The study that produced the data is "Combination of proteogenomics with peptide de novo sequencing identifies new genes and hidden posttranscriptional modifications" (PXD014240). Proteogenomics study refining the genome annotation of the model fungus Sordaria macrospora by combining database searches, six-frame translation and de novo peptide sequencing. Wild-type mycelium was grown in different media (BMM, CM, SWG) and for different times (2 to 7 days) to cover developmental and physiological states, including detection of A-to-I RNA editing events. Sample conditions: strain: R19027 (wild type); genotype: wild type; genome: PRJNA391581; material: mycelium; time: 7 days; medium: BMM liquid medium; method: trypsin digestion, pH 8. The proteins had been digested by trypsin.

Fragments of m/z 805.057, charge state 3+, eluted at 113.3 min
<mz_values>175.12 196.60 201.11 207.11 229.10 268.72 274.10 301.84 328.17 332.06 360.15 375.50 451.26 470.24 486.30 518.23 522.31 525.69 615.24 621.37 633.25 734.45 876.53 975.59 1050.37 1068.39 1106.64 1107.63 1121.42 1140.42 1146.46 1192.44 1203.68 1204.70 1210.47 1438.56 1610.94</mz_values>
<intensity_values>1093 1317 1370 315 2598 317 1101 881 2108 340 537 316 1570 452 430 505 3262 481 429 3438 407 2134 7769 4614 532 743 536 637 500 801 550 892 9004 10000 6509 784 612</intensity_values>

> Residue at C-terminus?
Arginine [R].

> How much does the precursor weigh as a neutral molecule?
Applying (m/z − 1.00728) × 3 yields 2412.149 Da.

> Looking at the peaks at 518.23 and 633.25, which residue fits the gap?
Gap 115.02: aspartate (D), residue mass 115.03.

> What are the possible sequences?
#1 TGDPFDGGSSM[Oxidation]AAPMVAALVAYLR	99%

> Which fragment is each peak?
175.12 -> y1, 201.11 -> int(PM-CO), 229.10 -> int(PM), 274.10 -> b3, 328.17 -> int(PMV), 360.15 -> int(DPF), 451.26 -> y3, 470.24 -> int(PMVAA), 518.23 -> b5, 522.31 -> y4, 615.24 -> b6-H2O, 621.37 -> y5, 633.25 -> b6, 734.45 -> y6, 876.53 -> y8, 975.59 -> y9, 1050.37 -> b11-H2O, 1068.39 -> b11, 1106.64 -> y10, 1121.42 -> b12-H2O, 1146.46 -> b13-CH4SO, 1192.44 -> b13-H2O, 1203.68 -> y11, 1204.70 -> y11 13C, 1210.47 -> b13, 1438.56 -> b15